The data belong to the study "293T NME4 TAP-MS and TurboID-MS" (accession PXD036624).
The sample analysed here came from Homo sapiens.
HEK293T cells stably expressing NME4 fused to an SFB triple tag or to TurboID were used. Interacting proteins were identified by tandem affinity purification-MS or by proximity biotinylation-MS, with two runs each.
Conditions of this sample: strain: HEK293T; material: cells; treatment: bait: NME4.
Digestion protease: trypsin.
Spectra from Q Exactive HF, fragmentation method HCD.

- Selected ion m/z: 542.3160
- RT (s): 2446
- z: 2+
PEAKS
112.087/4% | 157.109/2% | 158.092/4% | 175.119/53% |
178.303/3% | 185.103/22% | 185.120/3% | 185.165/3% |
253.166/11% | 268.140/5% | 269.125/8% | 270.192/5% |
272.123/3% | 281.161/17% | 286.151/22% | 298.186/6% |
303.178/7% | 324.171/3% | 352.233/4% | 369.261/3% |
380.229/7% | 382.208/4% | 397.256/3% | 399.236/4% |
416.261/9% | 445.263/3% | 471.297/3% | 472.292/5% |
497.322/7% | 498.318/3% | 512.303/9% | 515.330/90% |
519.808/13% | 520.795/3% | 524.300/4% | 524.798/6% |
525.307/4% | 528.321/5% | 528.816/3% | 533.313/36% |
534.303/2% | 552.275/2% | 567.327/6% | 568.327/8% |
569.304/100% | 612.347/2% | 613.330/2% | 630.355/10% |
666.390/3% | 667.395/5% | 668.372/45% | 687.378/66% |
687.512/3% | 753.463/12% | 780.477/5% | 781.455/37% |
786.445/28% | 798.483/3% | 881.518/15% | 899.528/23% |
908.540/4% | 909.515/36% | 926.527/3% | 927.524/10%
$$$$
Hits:
#1 [Formyl]-RLVGDVIQR: high
Modified residues: formylation on the N-terminus
Theoretical neutral mass: 1082.6196 Da
Error: -2.0 ppm
Cleavages seen: 8 of 8
From protein: Nucleoside diphosphate kinase, mitochondrial (NME4, O00746)
Location: 52-60
Precursor neutral mass: 1082.617 Da
Order taken from the database: none
Assigned peaks: 112.09 is immonium R-NH3 | 157.11 is a_1 | 158.09 is y_1-NH3 | 175.12 is y_1 | 185.10 is b_1 | 270.19 is a_2 | 272.12 is int. VGD | 281.16 is b_2-NH3 | 286.15 is y_2-NH3 | 298.19 is b_2 | 303.18 is y_2 | 369.26 is a_3 | 380.23 is b_3-NH3 | 397.26 is b_3 | 399.24 is y_3-NH3 | 416.26 is y_3 | 497.32 is y_4-H2O | 515.33 is y_4 | 533.31 is prec-H2O²⁺ | 552.28 is b_5-NH3 | 569.30 is b_5 | 612.35 is y_5-H2O | 613.33 is y_5-NH3 | 630.36 is y_5 | 668.37 is b_6 | 687.38 is y_6 | 753.46 is a_7 | 781.46 is b_7 | 786.45 is y_7 | 881.52 is y_8-H2O | 899.53 is y_8 | 909.52 is b_8